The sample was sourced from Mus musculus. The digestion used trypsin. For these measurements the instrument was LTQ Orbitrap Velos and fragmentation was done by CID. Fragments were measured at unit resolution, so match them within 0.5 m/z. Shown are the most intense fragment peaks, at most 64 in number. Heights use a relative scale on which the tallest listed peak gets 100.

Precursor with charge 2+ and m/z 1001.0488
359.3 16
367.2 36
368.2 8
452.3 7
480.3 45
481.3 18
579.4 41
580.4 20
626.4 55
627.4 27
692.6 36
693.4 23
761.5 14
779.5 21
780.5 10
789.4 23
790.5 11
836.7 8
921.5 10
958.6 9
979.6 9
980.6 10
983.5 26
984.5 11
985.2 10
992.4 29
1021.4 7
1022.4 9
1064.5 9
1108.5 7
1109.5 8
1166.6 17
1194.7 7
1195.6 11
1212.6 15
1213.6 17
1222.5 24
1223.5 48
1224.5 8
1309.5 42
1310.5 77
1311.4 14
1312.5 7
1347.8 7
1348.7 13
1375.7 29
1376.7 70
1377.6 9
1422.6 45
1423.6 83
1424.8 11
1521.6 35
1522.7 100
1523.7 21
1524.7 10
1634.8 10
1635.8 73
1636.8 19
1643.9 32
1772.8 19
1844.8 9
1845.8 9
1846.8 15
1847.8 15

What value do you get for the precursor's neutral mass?
The value is 2000.083 Da, the product of (m/z − 1.00728) and 2.

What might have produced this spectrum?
{"(tmt)-HIVLSGGSTMYPGLPSR": "confident"}

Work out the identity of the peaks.
m/z 359.3: y3
m/z 367.2: b1
m/z 368.2: b1 isotope
m/z 452.3: a2
m/z 480.3: b2
m/z 481.3: b2 isotope
m/z 579.4: b3
m/z 580.4: b3 isotope
m/z 626.4: y6
m/z 627.4: y6 isotope
m/z 692.6: b4
m/z 761.5: b5-H2O
m/z 779.5: b5
m/z 780.5: b5 isotope
m/z 789.4: y7
m/z 790.5: y7 isotope
m/z 836.7: b6
m/z 980.6: b8
m/z 1021.4: y9
m/z 1108.5: y10
m/z 1194.7: b10-H2O
m/z 1212.6: b10
m/z 1222.5: y12
m/z 1309.5: y13
m/z 1347.8: a11
m/z 1375.7: b11
m/z 1422.6: y14
m/z 1521.6: y15
m/z 1634.8: y16